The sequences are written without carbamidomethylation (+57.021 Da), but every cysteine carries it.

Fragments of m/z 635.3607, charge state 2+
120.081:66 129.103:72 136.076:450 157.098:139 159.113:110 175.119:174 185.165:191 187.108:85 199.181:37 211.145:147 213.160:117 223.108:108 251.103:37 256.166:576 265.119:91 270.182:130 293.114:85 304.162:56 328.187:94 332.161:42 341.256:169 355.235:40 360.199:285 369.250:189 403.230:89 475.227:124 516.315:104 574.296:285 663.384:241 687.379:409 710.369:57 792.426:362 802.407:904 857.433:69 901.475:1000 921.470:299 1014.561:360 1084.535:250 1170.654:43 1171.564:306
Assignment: VGVIVDIVDANR - 0.99
Modifications: none
Molecular formula: C55H96N16O18
Matched intensity: 63%
Cleavages seen: 10 of 11
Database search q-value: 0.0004
Protein match: Large ribosomal subunit protein eL14 (P55842)
Protein's organism: Trypanosoma brucei
Order not shown by the fragments: A10-N11
Interpreted peaks:
* 129.103 = a2
* 157.098 = b2
* 175.119 = y1
* 185.165 = int. VI-CO
* 213.160 = int. VI
* 256.166 = b3
* 270.182 = int. GVI
* 328.187 = int. IVD
* 341.256 = a4
* 360.199 = y3
* 369.250 = b4
* 475.227 = y4
* 574.296 = y5
* 687.379 = y6
* 802.407 = y7
* 901.475 = y8
* 1014.561 = y9
* 1170.654 = y11

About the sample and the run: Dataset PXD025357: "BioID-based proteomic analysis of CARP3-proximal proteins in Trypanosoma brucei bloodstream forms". The biological material was derived from Trypanosoma brucei. Conditions of this sample: material: cells; time: bloodstream form. The proteins were cleaved with trypsin. For these measurements the instrument was Q Exactive. Fragments with a clear isotope pattern were recalculated as singly charged ions.